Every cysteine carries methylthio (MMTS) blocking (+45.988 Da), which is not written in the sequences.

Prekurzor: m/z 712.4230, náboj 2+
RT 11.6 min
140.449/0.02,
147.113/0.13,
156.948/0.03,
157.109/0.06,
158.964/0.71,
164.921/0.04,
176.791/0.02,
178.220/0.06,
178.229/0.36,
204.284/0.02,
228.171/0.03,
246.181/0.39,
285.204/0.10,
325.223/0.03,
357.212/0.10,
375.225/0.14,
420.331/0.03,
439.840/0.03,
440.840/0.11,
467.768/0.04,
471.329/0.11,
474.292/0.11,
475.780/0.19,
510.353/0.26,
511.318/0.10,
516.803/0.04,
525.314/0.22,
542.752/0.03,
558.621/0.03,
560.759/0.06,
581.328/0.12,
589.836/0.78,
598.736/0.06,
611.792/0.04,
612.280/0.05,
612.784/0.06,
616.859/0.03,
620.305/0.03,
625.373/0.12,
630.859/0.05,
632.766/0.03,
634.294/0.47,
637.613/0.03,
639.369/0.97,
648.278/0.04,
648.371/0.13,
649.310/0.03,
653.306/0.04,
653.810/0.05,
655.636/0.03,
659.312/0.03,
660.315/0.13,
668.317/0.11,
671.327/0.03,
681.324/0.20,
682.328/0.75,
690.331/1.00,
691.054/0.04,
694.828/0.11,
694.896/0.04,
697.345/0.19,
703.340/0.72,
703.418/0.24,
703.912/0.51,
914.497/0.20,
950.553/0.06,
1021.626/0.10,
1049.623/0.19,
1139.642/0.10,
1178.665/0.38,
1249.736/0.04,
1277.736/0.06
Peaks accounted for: 147.113 -> y1 +K, 246.181 -> y2 +V, 375.225 -> y3 +E, 474.292 -> y4 +V, 914.497 -> y8, 1139.642 -> y10 +PK, 285.204 -> b2 +RK, 510.353 -> b4 +PK, 950.553 -> b8, 475.780 -> b8++, 1049.623 -> b9 +V, 525.314 -> b9++, 1178.665 -> b10 +E, 589.836 -> b10++, 1277.736 -> b11 +V, 639.369 -> b11++, 228.171 -> y2-H2O, 357.212 -> y3-H2O, 1249.736 -> y11-H2O, 625.373 -> y11-H2O++, 516.803 -> b9-NH3++, 581.328 -> b10-NH3++, 630.859 -> b11-NH3++, 1021.626 -> a9, 703.418 -> prec-H2O++, 703.912 -> prec-NH3++
Interpretation: RKPKPTNQVEVK
Confidence: 0.99
PTMs: none
Precursor mass error: +0.5 ppm
Backbone bonds with an ion: 6 of 11
Species: Mus musculus

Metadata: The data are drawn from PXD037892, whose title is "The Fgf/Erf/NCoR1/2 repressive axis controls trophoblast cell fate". The sample was taken from Mus musculus. Recorded for this sample: strain: TSGFP trophoblast stem cell line; material: trophoblast stem cells; genotype: Tbl1x-3xFlag overexpression; treatment: PD0325901; dose: 3 µM; extract: anti-FLAG co-immunoprecipitation of nuclear extract, on-bead digest; method: Orbitrap Fusion Lumos. Protein cleavage by trypsin. Fragmentation by HCD.